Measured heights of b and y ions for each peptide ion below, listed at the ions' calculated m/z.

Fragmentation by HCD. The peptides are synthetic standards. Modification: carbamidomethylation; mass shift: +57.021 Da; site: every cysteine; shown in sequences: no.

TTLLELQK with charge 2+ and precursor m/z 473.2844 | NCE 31
{147.1128, 100} "y1"
{203.1026, 64} "b2"
{259.1526, 12} "y4++"
{275.1714, 38} "y2"
{316.1867, 7} "b3"
{372.2367, 5} "y6++"
{388.2554, 32} "y3"
{422.7606, 4} "y7++"
{517.2980, 26} "y4"
{630.3821, 64} "y5"
{671.3974, 1} "b6"
{743.4662, 86} "y6"
{844.5139, 15} "y7"

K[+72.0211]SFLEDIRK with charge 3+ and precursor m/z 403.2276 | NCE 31
{147.1128, 45} "y1"
{208.6526, 89} "y3++"
{266.1661, 20} "y4++"
{288.1554, 21} "b2"
{303.2139, 28} "y2"
{330.6874, 9} "y5++"
{387.2294, 45} "y6++"
{416.2980, 63} "y3"
{435.2238, 70} "b3"
{460.7636, 33} "y7++"
{504.2797, 100} "y8++"
{531.3250, 64} "y4"
{548.3079, 18} "b4"
{660.3675, 84} "y5"
{773.4516, 42} "y6"
{792.3774, 7} "b6"
{920.5200, 2} "y7"

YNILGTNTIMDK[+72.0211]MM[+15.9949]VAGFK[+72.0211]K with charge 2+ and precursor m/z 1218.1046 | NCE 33
{147.1128, 12} "y1"
{278.1135, 100} "b2"
{347.2289, 17} "y2"
{391.1976, 25} "b3"
{551.3188, 21} "y4"
{622.3559, 26} "y5"
{1567.7495, 16} "b13"

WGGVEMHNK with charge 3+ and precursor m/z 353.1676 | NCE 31
{147.1128, 43} "y1"
{199.6110, 18} "y3++"
{261.1557, 95} "y2"
{265.1312, 59} "y4++"
{301.1295, 8} "b3"
{329.6525, 11} "y5++"
{379.1867, 31} "y6++"
{398.2146, 100} "y3"
{400.1979, 14} "b4"
{407.6974, 29} "y7++"
{436.2082, 83} "y8++"
{456.1951, 2} "b8++"
{529.2551, 65} "y4"
{658.2977, 91} "y5"
{757.3661, 9} "y6"
{814.3876, 3} "y7"

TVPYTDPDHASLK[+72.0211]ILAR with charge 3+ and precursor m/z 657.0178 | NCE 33
{175.1190, 23} "y1"
{201.1234, 33} "b2"
{246.1561, 7} "y2"
{298.1761, 3} "b3"
{336.7238, 1} "y5++"
{359.2401, 13} "y3"
{472.3242, 19} "y4"
{540.8298, 31} "y9++"
{598.3433, 6} "y10++"
{646.8697, 100} "y11++"
{649.3066, 5} "b12++"
{672.4403, 25} "y5"
{704.3832, 18} "y12++"
{754.9070, 73} "y13++"
{785.5244, 17} "y6"
{836.4387, 63} "y14++"
{872.5564, 66} "y7"
{884.9650, 85} "y15++"
{934.4993, 3} "y16++"
{943.5935, 55} "y8"
{1080.6523, 25} "y9"
{1097.4899, 3} "b10"
{1195.6793, 8} "y10"
{1292.7321, 42} "y11"
{1297.6060, 3} "b12"
{1407.7590, 7} "y12"
{1508.8068, 5} "y13"

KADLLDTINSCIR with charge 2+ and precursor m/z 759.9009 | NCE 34
{175.1190, 56} "y1"
{200.1394, 64} "b2"
{288.2030, 31} "y2"
{315.1663, 70} "b3"
{428.2504, 100} "b4"
{432.2238, 42} "y7++"
{541.3344, 30} "b5"
{656.3614, 13} "b6"

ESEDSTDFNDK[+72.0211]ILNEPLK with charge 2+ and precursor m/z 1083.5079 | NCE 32
{147.1128, 15} "y1"
{217.0819, 14} "b2"
{260.1969, 5} "y2"
{346.1245, 5} "b3"
{357.2496, 84} "y3"
{461.1514, 13} "b4"
{486.2922, 23} "y4"
{548.1835, 12} "b5"
{600.3351, 49} "y5"
{649.2311, 3} "b6"
{701.8824, 1} "y11++"
{713.4192, 100} "y6"
{727.3019, 2} "b12++"
{759.3959, 2} "y12++"
{764.2581, 7} "b7"
{826.5033, 35} "y7"
{911.3265, 2} "b8"
{1025.3694, 1} "b9"
{1026.6194, 25} "y8"
{1140.3964, 2} "b10"
{1141.6464, 21} "y9"
{1255.6892, 36} "y10"
{1340.5125, 4} "b11"
{1402.7577, 23} "y11"
{1453.5966, 2} "b12"
{1517.7845, 24} "y12"
{1566.6805, 1} "b13"
{1618.8323, 12} "y13"
{1680.7235, 1} "b14"
{1705.8643, 8} "y14"
{1809.7661, 1} "b15"
{1820.8912, 5} "y15"

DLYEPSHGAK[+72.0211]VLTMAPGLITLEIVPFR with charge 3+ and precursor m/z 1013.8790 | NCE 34
{175.1190, 53} "y1"
{229.1183, 30} "b2"
{419.2401, 48} "y3"
{518.3085, 29} "y4"
{585.7749, 26} "b10++"
{631.3926, 32} "y5"
{635.3091, 19} "b11++"
{760.4352, 31} "y6"
{873.5193, 19} "y7"
{974.5670, 53} "y8"
{1087.6510, 30} "y9"
{1170.5426, 21} "b10"
{1269.6110, 37} "b11"
{1354.8093, 100} "y12"
{1382.6951, 16} "b12"
{1425.8464, 28} "y13"

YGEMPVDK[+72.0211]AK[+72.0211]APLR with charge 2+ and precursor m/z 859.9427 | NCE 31
{175.1190, 12} "y1"
{221.0921, 38} "b2"
{288.2030, 1} "y2"
{350.1347, 97} "b3"
{385.2558, 26} "y3"
{456.2929, 24} "y4"
{464.2847, 1} "y7++"
{481.1751, 10} "b4"
{521.7982, 1} "y8++"
{571.3324, 3} "y9++"
{578.2279, 3} "b5"
{619.8588, 35} "y10++"
{656.4090, 12} "y5"
{677.2963, 3} "b6"
{685.3790, 8} "y11++"
{716.3448, 1} "b12++"
{727.4461, 22} "y6"
{778.4111, 1} "y13++"
{792.3232, 1} "b7"
{927.5622, 20} "y7"
{992.4393, 1} "b8"
{1042.5891, 35} "y8"
{1063.4764, 1} "b9"
{1141.6576, 10} "y9"
{1238.7103, 100} "y10"
{1263.5925, 1} "b10"
{1334.6296, 1} "b11"
{1369.7509, 7} "y11"
{1498.7933, 1} "y12"
{1544.7665, 1} "b13"
{1555.8148, 2} "y13"